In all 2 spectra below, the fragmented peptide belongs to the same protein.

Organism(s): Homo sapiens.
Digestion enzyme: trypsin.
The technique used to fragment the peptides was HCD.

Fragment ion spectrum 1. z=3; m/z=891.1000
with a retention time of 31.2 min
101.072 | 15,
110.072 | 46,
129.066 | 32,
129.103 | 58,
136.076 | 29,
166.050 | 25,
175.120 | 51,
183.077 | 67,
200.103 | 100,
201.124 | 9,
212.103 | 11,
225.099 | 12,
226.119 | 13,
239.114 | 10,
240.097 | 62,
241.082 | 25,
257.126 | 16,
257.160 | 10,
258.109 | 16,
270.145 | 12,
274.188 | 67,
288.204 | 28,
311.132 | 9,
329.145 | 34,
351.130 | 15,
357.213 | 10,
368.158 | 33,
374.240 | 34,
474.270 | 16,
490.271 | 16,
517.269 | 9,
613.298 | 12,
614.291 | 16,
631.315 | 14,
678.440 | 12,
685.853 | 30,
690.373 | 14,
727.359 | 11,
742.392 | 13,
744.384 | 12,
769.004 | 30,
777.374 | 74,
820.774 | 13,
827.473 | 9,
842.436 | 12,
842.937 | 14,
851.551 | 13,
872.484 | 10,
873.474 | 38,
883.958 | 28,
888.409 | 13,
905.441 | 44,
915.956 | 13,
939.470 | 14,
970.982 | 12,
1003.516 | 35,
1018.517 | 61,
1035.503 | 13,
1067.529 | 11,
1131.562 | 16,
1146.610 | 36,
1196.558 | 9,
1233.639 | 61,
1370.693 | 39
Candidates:
  AQEQQQQM[Oxidation]AELHSKLQSSEAEVR [firm]
Ions assigned: 200.103 is b2, 777.374 is y7, 274.188 is y2, 183.077 is b2-NH3, 240.097 is int QE-H2O, 1018.517 is y9, 1233.639 is y11, 175.120 is y1, 110.072 is imm H, 905.441 is y8, 1370.693 is y12, 1146.610 is y10, 329.145 is b3, 685.853 is y12++, 883.958 is y16-CH4SO++, 257.126 is int QQ, 258.109 is int QE, 474.270 is y4, 101.072 is imm Q, 842.937 is y15++ isotope, 742.392 is y13++, 1035.503 is y18-NH3++, 888.409 is y8-NH3, 915.956 is y16++, 970.982 is y17-H2O++, 842.436 is y15++, 225.099 is int HS, 257.160 is y2-NH3, 311.132 is b3-H2O

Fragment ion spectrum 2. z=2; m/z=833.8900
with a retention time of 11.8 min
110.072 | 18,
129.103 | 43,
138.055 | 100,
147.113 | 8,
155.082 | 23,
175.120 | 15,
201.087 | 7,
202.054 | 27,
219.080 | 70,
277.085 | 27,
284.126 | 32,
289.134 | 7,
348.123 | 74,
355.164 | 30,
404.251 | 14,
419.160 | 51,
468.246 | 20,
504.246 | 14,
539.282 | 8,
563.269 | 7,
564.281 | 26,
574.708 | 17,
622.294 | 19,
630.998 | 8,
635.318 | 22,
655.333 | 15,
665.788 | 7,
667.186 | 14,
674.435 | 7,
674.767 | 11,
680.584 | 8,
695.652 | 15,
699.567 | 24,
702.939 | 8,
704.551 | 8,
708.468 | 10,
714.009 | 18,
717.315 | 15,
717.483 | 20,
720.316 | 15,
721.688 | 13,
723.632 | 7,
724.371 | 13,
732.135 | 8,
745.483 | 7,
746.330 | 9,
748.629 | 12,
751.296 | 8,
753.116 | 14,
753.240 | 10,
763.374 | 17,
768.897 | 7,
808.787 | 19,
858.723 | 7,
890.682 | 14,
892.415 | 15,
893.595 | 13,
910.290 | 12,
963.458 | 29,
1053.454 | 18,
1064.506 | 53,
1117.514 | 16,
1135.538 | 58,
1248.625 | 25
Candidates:
  AM[Oxidation]EALATAEQAC[Carbamidomethyl]KEK [firm]
Ions assigned: 348.123 is b3, 219.080 is b2, 1135.538 is y10, 1064.506 is y9, 419.160 is b4, 129.103 is y1-H2O, 284.126 is b3-CH4SO, 963.458 is y8, 564.281 is y4, 1248.625 is y11, 155.082 is b2-CH4SO, 635.318 is y5, 468.246 is b5-CH4SO, 763.374 is y6, 892.415 is y7, 404.251 is y3, 539.282 is b6-CH4SO, 147.113 is y1

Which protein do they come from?
Ribosome-binding protein 1 (RRBP1, Q9P2E9).

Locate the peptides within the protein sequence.
AQEQQQQMAELHSKLQSSEAEVR (908-930), AMEALATAEQACKEK (1027-1041).

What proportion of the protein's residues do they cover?
Covered: 38 of 1410 residues = 3%.